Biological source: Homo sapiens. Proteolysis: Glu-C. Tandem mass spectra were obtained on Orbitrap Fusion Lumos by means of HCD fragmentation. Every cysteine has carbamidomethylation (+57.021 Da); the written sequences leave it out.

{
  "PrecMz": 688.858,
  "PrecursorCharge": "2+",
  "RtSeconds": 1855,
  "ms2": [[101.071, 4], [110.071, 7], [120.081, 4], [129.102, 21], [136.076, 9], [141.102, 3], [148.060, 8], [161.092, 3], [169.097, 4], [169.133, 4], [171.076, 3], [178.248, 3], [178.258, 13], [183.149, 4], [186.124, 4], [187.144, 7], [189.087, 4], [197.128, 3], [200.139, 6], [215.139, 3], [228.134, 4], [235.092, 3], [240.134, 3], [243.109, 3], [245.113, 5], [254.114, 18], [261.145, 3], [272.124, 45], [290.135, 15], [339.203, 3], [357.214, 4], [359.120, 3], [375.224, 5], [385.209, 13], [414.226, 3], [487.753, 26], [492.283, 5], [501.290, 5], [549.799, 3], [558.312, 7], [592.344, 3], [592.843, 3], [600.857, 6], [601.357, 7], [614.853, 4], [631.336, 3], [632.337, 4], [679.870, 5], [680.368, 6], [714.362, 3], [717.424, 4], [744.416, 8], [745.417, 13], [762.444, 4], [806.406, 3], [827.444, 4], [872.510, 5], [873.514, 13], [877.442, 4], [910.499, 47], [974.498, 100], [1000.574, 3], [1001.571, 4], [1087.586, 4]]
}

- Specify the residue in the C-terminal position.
  E, that is, glutamate.

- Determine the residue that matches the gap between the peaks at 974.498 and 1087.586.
  It works out to 113.088, which fits leucine or isoleucine (L/I) (residue mass 113.084).

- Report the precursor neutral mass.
  Taking the proton mass 1.00728 off the m/z and then multiplying by 2 gives 1375.701 Da.

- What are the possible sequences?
  * TSTIPAM[Oxidation]ERLIE, 99%

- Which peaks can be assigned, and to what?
  * 974.498 = y8
* 910.499 = y8-CH4SO
* 272.124 = b3-H2O
* 487.753 = y8++
* 290.135 = b3
* 385.209 = b4-H2O
* 148.060 = y1
* 187.144 = internal TI-CO
* 877.442 = y7
* 189.087 = b2
* 169.097 = internal PA
* 1087.586 = y9
* 171.076 = b2-H2O
* 197.128 = internal TI-H2O
* 806.406 = y6
* 161.092 = a2
* 261.145 = y2
* 714.362 = internal PAM[Oxidation]ERL
* 215.139 = internal TI
* 141.102 = internal PA-CO

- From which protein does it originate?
  Acyl-CoA dehydrogenase family member 10 (ACAD10, Q6JQN1), residues 434 to 445.

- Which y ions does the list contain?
  y1, y2, y6, y7, y8 and y9.

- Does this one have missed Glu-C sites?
  1 altogether: after E8.

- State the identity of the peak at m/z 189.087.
  The ion at m/z 189.087 is b2, corresponding to the first 2 residues (TS), charge 1+.